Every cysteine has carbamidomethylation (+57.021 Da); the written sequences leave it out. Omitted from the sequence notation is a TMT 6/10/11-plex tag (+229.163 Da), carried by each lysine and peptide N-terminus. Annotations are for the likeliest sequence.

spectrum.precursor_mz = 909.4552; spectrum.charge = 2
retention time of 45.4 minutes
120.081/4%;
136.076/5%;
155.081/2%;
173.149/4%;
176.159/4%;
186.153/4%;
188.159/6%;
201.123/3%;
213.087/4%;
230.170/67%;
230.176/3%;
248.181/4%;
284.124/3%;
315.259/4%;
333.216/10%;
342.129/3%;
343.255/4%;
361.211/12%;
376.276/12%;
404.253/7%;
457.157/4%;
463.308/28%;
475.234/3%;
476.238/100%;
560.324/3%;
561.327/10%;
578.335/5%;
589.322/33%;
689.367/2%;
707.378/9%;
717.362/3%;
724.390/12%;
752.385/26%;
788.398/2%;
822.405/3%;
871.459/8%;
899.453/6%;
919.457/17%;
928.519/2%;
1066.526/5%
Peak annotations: 376.276 [y1]; 463.308 [y2]; 578.335 [y3]; 707.378 [y4]; 822.405 [y5]; 919.457 [y6]; 1066.526 [y7]; 361.211 [b1]; 476.238 [b2]; 589.322 [b3]; 752.385 [b4]; 899.453 [b5]; 560.324 [y3-H2O]; 689.367 [y4-H2O]; 333.216 [a1]; 561.327 [a3]; 724.390 [a4]; 871.459 [a5]; 213.087 [internal PD]; 342.129 [internal PDE]; 457.157 [internal PDED]; 120.081 [immonium F]; 136.076 [immonium Y]; 230.170 [whole tag]
Best candidate: MDIYFPDEDSK
Match probability: 99%
Molecular formula: C76[13C]8H126N14[15N]2O26S | Calculated monoisotopic mass: 1816.8959 Da | Share of listed intensity explained: 87% | Protein: Kynurenine formamidase (Afmid, M0RC77) | Residues: 75-85 | Protein's organism: Rattus norvegicus | Neutral mass: 1816.896 Da | Order taken from the database: none

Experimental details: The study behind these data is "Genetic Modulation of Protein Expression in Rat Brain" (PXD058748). Species sampled: Rattus norvegicus. Conditions of this sample: material: whole brain. Digestion: trypsin. Fragmentation was carried out by HCD, with Orbitrap Fusion as the instrument.